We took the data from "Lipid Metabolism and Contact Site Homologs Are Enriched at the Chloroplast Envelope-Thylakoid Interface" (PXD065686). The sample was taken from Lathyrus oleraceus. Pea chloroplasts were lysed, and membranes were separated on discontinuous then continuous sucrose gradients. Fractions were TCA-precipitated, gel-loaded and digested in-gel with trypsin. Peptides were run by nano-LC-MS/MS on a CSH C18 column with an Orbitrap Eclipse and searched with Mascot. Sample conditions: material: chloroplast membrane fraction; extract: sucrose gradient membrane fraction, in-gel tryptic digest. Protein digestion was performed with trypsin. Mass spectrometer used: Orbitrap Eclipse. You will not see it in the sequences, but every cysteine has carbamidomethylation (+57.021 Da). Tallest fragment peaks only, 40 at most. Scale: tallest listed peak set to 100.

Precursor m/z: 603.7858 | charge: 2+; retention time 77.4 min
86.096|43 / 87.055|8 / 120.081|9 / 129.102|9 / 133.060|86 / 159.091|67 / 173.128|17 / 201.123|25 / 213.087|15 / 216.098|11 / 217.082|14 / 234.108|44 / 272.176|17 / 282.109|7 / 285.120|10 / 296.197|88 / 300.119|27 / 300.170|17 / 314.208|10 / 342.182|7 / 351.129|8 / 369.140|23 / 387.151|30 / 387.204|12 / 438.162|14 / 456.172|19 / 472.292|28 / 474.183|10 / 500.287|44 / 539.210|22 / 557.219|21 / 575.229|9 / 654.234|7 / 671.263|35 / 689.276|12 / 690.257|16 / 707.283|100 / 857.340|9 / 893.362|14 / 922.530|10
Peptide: ISIWPDSSSTN (confidence 0.99)
Modifications: none
Formula: C52H79N13O20
Intensity explained: 79%
Bonds covered: 5 of 10
Residues whose order the peaks leave open: I1-S2, P5-S9
Interpreted peaks:
immonium L/I	86.096
immonium N	87.055
y1	133.060
immonium W	159.091
a2	173.128
b2	201.123
internal PD	213.087
y2-H2O	216.098
y2-NH3	217.082
y2	234.108
internal IW-CO	272.176
internal PDS-H2O	282.109
b3-H2O	296.197
internal PDS	300.119
internal IW	300.170
b3	314.208
internal PDSS	387.151
internal SIW	387.204
a4	472.292
internal PDSSS	474.183
b4	500.287
internal PDSSST	575.229
y7-H2O	689.276
y7-NH3	690.257
y7	707.283
y8	893.362